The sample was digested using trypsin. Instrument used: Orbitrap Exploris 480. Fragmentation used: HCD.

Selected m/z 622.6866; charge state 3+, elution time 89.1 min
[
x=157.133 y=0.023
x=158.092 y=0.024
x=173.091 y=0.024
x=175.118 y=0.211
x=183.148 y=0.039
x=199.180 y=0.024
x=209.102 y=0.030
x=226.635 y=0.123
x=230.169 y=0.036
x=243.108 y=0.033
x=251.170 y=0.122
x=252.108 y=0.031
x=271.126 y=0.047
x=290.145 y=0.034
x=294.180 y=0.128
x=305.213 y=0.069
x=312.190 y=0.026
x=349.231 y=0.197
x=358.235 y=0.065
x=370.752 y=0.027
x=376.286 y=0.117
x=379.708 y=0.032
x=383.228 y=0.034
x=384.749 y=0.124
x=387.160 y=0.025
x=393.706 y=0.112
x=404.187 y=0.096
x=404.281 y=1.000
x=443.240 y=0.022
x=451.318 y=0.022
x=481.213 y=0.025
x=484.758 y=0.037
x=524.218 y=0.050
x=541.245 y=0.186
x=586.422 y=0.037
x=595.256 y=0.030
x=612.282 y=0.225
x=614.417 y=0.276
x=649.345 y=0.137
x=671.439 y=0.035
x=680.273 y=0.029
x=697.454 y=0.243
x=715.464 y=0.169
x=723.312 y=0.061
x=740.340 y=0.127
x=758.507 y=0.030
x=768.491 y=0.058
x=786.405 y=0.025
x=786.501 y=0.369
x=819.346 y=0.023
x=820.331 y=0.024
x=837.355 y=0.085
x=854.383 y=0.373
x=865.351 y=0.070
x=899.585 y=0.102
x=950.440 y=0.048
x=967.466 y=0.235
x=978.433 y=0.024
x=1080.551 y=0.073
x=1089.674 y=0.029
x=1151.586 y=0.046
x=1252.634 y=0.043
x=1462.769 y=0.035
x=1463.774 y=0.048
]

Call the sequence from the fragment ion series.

The neutral mass of the precursor (m/z 622.6866, 3+) is 1865.038 Da.

y ladder (C-terminus first), start = water + proton (19.018):
y1 175.118: +156.100 = R
y2 290.145: +115.027 = D
y3 404.187: +114.042 = N
y4 541.245: +137.058 = H
y5 612.282: +71.037 = A
y6 740.340: +128.058 = Q
y7 854.383: +114.043 = N
y8 967.466: +113.083 = L/I
y9 1080.551: +113.085 = L/I
y10 1151.586: +71.035 = A
y11 1252.634: +101.048 = T
y13 1462.769: +210.135 = a gap consistent with L/I + P
Step from the last y ion to MH+: 403.28 = V with the terminal +304.21

Reading from the N-terminal end, the b series starts at a proton (1.007):
b1 404.281: +403.274 = V with the terminal +304.21
b3 614.417: +210.136 = a gap consistent with L/I + P
b4 715.464: +101.047 = T
b5 786.501: +71.037 = A
b6 899.585: +113.084 = L/I

Reading, N- to C-terminus: [+304.2071]-V[gap 210.136]TALLNQAHNDR (unresolved stretches are given as masses). L = Leu or Ile.

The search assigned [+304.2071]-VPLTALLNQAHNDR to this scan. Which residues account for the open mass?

210.136: PL, 210.137 by calculation
Peptide mass: 1865.044 Da (calculated).

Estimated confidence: 99%
Fragment assignments: 175.118 = y1; 290.145 = y2; 404.187 = y3; 541.245 = y4; 271.126 = y4 2+; 612.282 = y5; 740.340 = y6; 854.383 = y7; 967.466 = y8; 1080.551 = y9; 1151.586 = y10; 1252.634 = y11; 1462.769 = y13; 404.281 = b1; 614.417 = b3; 715.464 = b4; 786.501 = b5; 899.585 = b6; 158.092 = y1-NH3; 387.160 = y3-NH3; 524.218 = y4-NH3; 595.256 = y5-NH3; 723.312 = y6-NH3; 837.355 = y7-NH3; 950.440 = y8-NH3; 697.454 = b4-H2O; 768.491 = b5-H2O; 376.286 = a1; 586.422 = a3; 758.507 = a5; 173.091 = int. TA; 209.102 = int. AH; 243.108 = int. NQ; 252.108 = int. HN; 294.180 = int. PLT-H2O; 312.190 = int. PLT; 383.228 = int. PLTA; 305.213 = intact tag; 1463.774 = y13 iso1